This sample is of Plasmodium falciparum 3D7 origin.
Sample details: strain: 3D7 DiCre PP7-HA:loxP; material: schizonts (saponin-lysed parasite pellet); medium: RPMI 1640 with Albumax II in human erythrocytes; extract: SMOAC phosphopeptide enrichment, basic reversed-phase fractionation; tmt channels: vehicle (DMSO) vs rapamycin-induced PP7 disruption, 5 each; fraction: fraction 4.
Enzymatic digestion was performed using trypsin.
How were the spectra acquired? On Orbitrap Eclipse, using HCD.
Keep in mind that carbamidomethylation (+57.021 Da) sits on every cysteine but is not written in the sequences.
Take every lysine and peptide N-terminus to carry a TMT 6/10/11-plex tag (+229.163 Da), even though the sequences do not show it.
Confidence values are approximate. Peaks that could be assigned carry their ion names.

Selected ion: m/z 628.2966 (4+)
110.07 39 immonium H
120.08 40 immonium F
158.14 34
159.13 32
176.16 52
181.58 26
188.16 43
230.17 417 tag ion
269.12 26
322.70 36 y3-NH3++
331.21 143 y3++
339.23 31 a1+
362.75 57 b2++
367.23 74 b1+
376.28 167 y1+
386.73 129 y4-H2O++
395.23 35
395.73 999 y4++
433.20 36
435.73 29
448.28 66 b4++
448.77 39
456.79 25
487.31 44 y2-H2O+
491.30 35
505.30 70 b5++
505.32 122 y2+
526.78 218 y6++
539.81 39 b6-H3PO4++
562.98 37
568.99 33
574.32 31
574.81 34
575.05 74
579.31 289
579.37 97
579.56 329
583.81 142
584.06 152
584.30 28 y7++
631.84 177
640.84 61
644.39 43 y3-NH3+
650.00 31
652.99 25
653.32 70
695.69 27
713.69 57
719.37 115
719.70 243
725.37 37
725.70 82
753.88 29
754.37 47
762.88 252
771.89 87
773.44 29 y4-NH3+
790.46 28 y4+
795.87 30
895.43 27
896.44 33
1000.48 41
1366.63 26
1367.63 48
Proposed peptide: HKGNNS(+79.97)S(+79.97)DFDEREK
Assignment confidence: 99%
Modified residues: phosphorylation on S6 and phosphorylation on S7 | Precursor error: -1.4 ppm | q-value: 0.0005 | Taxon: Plasmodium falciparum | Observed mass: 2509.157 Da | Stretches of unproven order: G3-N4, F9-D10